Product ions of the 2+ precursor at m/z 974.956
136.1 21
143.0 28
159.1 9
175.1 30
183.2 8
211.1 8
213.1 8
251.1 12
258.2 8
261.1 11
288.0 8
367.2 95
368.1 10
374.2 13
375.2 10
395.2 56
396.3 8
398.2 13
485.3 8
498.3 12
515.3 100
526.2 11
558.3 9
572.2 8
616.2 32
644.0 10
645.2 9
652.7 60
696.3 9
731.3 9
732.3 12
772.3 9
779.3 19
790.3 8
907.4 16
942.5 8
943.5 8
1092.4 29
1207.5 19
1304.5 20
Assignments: 1304.5 -> b11; 652.7 -> b11^2+; 498.3 -> y4-H2O; 907.4 -> b8-H2O; 175.1 -> b2 or y1; 136.1 -> immonium Y
Rank 1: SSLRC[Carbamidomethyl]SSFTYDEVELR
ID confidence: toss-up

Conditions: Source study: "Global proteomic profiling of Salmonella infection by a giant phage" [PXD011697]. The biological material was derived from Salmonella phage SPN3US. Sample conditions: material: cells; medium: M9CA medium with glucose. The proteins were cleaved with trypsin. The instrument was Orbitrap Fusion Lumos. Fragment masses are of low resolution, good to about 0.5 m/z.